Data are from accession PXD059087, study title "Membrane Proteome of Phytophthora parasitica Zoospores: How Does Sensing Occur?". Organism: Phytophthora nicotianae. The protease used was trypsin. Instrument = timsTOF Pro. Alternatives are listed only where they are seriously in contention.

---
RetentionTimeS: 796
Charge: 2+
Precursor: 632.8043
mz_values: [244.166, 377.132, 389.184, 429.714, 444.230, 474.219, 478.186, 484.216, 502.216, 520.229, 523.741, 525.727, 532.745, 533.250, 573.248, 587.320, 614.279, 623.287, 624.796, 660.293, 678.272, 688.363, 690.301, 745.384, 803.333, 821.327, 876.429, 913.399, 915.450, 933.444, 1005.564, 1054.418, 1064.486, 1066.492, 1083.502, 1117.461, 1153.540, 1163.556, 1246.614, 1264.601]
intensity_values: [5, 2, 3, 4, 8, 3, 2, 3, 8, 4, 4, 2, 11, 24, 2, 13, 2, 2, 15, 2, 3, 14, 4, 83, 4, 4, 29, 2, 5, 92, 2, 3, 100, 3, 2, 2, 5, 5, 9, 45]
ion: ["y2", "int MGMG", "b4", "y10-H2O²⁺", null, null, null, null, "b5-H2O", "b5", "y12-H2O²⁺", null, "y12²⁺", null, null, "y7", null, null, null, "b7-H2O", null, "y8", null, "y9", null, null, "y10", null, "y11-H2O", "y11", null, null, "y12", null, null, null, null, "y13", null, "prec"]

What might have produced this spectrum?
TVMGMGTSGGAAPK
ID confidence: 99%

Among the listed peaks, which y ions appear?
y2, y7, y8, y9, y10, y11, y12 and y13.

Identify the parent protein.
isopentenyl-diphosphate Delta-isomerase (AM588_10006312, A0A0W8DJT5), residues 501 to 514 (shared; other genes: 7).

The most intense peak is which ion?
The signal at m/z 1064.486 is annotated y12: the last 12 residues (MGMGTSGGAAPK), charge 1+.